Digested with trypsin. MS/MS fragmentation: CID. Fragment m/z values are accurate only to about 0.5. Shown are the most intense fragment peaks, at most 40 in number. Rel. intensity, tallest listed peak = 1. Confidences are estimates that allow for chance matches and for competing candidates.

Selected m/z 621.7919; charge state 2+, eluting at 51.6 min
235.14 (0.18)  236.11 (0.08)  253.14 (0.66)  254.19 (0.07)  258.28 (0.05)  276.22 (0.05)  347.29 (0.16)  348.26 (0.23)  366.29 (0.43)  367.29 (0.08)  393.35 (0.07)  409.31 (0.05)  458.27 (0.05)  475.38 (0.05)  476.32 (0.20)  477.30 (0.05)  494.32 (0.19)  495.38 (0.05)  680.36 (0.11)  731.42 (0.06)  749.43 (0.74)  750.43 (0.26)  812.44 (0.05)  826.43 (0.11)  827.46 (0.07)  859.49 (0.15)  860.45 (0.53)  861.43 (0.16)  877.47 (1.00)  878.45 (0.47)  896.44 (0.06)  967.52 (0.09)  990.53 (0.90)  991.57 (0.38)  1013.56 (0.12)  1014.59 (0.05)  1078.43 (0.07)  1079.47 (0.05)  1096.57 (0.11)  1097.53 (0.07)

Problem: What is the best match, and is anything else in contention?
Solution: DHIQWSEAEK (99%)

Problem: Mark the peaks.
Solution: 276.22: y2+, 347.29: y3+, 749.43: y6+, 877.47: y7+, 990.53: y8+, 253.14: b2+, 366.29: b3+, 494.32: b4+, 680.36: b5+, 896.44: b7+, 967.52: b8+, 1096.57: b9+, 258.28: y2-H2O+, 458.27: y4-H2O+, 731.42: y6-H2O+, 859.49: y7-H2O+, 860.45: y7-NH3+, 235.14: b2-H2O+, 348.26: b3-H2O+, 1078.43: b9-H2O+, 476.32: y4+ or b4-H2O+, 367.29: b3+ 13C, 495.38: b4+ 13C, 861.43: y7-NH3+ 13C, 878.45: y7+ 13C, 991.57: y8+ 13C, 1097.53: b9+ 13C

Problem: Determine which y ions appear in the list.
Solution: y2, y3, y6, y7 and y8.